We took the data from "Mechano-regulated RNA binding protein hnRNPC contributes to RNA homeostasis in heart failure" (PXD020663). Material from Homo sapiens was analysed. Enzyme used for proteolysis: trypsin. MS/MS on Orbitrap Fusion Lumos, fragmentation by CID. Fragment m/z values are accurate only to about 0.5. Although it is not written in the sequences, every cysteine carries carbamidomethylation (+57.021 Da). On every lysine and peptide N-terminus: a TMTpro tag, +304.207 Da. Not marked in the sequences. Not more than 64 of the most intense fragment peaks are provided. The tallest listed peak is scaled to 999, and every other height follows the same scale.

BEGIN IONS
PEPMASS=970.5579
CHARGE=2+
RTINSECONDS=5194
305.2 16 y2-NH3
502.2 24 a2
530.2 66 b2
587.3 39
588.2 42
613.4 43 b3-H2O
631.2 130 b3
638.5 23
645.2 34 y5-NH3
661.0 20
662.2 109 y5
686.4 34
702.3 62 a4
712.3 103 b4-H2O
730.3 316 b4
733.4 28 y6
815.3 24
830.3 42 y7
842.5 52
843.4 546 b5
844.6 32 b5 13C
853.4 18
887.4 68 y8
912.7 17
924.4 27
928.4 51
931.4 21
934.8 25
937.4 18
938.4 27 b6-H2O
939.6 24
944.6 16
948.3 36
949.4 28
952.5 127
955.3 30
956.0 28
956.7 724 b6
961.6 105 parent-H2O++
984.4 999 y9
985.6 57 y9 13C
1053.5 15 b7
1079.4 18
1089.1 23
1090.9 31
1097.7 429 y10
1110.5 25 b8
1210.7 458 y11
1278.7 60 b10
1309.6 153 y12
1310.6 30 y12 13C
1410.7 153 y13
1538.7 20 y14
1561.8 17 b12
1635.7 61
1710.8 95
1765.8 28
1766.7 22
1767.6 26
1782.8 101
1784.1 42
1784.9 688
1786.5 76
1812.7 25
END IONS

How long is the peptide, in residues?
Residue count: 15.

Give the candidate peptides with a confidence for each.
1. PQTVILPGPAPWGFR (secure, 99%)